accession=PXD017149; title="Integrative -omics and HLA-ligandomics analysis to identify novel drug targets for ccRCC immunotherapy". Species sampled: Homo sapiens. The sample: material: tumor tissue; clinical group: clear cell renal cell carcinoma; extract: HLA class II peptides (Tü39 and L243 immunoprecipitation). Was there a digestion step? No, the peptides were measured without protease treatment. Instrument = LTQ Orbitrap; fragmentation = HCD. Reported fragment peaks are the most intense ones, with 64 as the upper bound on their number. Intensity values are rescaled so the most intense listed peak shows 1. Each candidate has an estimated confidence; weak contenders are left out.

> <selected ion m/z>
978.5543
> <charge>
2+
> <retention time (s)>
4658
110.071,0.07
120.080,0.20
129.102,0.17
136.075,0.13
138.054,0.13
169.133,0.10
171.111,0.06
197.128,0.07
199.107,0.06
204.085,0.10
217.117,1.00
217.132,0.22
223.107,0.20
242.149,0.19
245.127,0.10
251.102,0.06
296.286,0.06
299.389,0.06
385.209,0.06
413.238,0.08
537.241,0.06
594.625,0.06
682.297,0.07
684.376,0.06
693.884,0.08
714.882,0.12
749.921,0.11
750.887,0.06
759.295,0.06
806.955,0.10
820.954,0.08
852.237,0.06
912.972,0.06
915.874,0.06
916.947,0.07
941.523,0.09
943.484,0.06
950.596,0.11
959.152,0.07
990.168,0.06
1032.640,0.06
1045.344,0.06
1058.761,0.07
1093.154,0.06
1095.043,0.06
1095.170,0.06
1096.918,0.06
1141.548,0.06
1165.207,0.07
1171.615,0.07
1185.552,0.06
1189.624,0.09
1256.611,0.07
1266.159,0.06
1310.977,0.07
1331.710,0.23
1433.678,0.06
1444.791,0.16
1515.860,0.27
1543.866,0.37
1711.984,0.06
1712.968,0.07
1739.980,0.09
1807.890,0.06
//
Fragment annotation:
- 217.117: y2 +TP
- 171.111: b2 +VA
- 413.238: b4 +LE
- 1189.624: b11
- 1543.866: b14 +LLQ
- 820.954: b15++ +P
- 1739.980: b16 +V
- 199.107: y2-H2O
- 1171.615: b11-H2O
- 1515.860: a14
- 1711.984: a16
- 120.080: imm. F
Call: VALECLRVFGTLLQPVTP
Confidence in the match: highly likely, 90%
Calculated monoisotopic mass: 1955.0914 Da | Explained intensity: 35% | Protein: Methionine--tRNA ligase, mitochondrial (MARS2, Q96GW9) | Protein positions: 512-529 | Species: Homo sapiens | Precursor neutral mass: 1955.094 Da